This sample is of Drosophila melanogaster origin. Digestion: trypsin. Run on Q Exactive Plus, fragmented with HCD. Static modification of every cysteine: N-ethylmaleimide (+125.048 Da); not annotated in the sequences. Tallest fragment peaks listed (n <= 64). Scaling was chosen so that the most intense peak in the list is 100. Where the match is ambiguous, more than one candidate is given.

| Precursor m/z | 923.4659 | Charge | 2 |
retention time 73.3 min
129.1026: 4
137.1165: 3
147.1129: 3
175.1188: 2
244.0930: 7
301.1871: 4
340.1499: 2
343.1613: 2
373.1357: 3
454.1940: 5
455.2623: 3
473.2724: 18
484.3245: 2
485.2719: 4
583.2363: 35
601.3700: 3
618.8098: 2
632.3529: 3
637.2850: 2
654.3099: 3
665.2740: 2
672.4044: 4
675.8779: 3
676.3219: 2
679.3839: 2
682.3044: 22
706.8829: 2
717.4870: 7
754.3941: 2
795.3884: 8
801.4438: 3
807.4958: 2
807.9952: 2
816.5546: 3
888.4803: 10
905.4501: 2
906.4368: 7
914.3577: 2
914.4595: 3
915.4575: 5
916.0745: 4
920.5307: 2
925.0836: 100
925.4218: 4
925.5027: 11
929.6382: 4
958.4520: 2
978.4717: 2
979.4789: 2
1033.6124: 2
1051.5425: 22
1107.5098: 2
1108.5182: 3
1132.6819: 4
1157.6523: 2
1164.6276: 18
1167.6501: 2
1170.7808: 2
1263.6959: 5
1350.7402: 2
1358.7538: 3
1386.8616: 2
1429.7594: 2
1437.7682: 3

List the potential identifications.
(pyro)-QVENEVIYSEAKPTQK
Est. probability: 0.99

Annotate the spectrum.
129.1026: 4 y_1-H2O
137.1165: 3 unassigned
147.1129: 3 y_1
175.1188: 2 unassigned
244.0930: 7 int(EN)
301.1871: 4 unassigned
340.1499: 2 b_3
343.1613: 2 int(VEN)
373.1357: 3 int(ENE)
454.1940: 5 b_4
455.2623: 3 y_4-H2O
473.2724: 18 y_4
484.3245: 2 unassigned
485.2719: 4 unassigned
583.2363: 35 b_5
601.3700: 3 y_5
618.8098: 2 unassigned
632.3529: 3 y_11 2+
637.2850: 2 unassigned
654.3099: 3 a_6
665.2740: 2 b_6-NH3
672.4044: 4 y_6
675.8779: 3 unassigned
676.3219: 2 unassigned
679.3839: 2 unassigned
682.3044: 22 b_6
706.8829: 2 unassigned
717.4870: 7 unassigned
754.3941: 2 unassigned
795.3884: 8 b_7
801.4438: 3 y_7
807.4958: 2 unassigned
807.9952: 2 unassigned
816.5546: 3 unassigned
888.4803: 10 y_8
905.4501: 2 unassigned
906.4368: 7 unassigned
914.3577: 2 unassigned
914.4595: 3 parent-H2O 2+
915.4575: 5 unassigned
916.0745: 4 unassigned
920.5307: 2 unassigned
925.0836: 100 unassigned
925.4218: 4 unassigned
925.5027: 11 unassigned
929.6382: 4 unassigned
958.4520: 2 b_8
978.4717: 2 unassigned
979.4789: 2 unassigned
1033.6124: 2 unassigned
1051.5425: 22 y_9
1107.5098: 2 unassigned
1108.5182: 3 unassigned
1132.6819: 4 unassigned
1157.6523: 2 unassigned
1164.6276: 18 y_10
1167.6501: 2 unassigned
1170.7808: 2 unassigned
1263.6959: 5 y_11
1350.7402: 2 unassigned
1358.7538: 3 unassigned
1386.8616: 2 unassigned
1429.7594: 2 unassigned
1437.7682: 3 unassigned

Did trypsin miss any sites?
No site was missed.

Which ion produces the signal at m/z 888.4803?
The peak at m/z 888.4803 is y_8: the last 8 residues (SEAKPTQK), charge 1+.

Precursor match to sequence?
m/z (calc) = 923.4651; error = +0.9 ppm.